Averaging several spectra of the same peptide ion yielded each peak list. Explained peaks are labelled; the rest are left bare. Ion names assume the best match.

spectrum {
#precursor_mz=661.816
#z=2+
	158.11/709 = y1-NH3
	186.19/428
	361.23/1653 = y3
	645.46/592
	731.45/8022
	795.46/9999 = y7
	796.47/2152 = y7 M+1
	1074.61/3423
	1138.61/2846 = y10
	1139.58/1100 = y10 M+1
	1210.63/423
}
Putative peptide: LADDISSM[+15.9949]IADR
Est. probability: 0.90
Mods: oxidation on M8
Monoisotopic mass: 1321.6184 Da
Matched intensity: 59%
Cleavages seen: 3 of 11

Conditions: The material is from Zea mays. These are HCD spectra. Fragment m/z values are accurate only to about 0.5.